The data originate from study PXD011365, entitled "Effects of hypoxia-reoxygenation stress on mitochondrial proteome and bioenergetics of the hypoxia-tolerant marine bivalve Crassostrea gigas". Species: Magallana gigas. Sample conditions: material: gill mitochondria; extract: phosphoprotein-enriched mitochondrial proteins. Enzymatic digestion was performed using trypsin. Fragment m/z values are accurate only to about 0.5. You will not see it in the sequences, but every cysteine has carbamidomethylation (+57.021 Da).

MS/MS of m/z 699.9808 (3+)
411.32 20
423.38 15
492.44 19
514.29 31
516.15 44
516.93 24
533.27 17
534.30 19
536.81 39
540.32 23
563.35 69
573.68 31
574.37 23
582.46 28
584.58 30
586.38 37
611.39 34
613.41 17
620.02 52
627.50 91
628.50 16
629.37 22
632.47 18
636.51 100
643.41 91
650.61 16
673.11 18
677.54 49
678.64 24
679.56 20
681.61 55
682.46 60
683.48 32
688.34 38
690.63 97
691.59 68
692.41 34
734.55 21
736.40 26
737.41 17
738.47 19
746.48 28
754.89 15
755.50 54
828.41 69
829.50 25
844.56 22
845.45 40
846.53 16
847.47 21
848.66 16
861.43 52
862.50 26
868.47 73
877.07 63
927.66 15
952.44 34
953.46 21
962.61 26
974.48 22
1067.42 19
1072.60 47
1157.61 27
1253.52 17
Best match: RFPGYDSEN[Deamidated]GEFSAEVHR
Confidence in the match: highly likely
Mods: deamidation on N9 | Error: +0.8 ppm | Bonds covered: 8 of 17
Ion assignments:
| m/z | ion |
|---|---|
| 411.32 | y3 |
| 540.32 | y4 |
| 611.39 | y5 |
| 845.45 | y7 |
| 423.38 | y7++ |
| 974.48 | y8 |
| 516.15 | y9++ |
| 573.68 | y10++ |
| 736.40 | b6 |
| 952.44 | b8 |
| 1067.42 | b9 |
| 534.30 | b9++ |
| 1253.52 | b11 |
| 627.50 | b11++ |
| 844.56 | b15++ |
| 962.61 | b17++ or y17-H2O++ |
| 846.53 | y7 iso1 |
| 953.46 | b8 iso1 |